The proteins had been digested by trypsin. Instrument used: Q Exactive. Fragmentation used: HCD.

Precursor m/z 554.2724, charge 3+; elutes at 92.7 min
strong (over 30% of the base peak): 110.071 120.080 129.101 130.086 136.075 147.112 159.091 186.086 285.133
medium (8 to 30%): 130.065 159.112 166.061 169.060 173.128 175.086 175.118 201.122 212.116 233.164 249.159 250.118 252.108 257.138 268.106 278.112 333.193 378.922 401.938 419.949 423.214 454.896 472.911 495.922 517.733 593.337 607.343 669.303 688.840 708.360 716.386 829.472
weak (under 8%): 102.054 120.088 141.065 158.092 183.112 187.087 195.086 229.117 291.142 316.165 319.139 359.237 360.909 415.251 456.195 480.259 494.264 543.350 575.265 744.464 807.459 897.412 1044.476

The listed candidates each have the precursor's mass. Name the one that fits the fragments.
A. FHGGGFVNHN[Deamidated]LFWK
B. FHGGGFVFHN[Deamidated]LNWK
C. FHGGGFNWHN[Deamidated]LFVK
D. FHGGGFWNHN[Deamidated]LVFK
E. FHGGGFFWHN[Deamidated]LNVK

Option: A; peptide: FHGGGFVNHN[Deamidated]LFWK. Matching b and y ions: 9 for A, 5 for B, 4 for C, 4 for D and 4 for E.

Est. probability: 98%
Explained peaks: imm H = 110.071, imm F = 120.080, b(2) = 285.133, imm W = 159.091, y(1)-H2O = 129.101, y(1)-NH3 = 130.086, y(1) = 147.112, y(2) = 333.193, a(2) = 257.138, y(5) = 708.360, y(4) = 593.337, internal NH = 252.108, y(12)++ = 688.840, internal N[Deamidated]L-CO = 201.122, y(6)++ = 423.214, internal GGGF = 319.139, y(3) = 480.259, b(5) = 456.195, y(2)-NH3 = 316.165, internal HG = 195.086, internal N[Deamidated]L = 229.117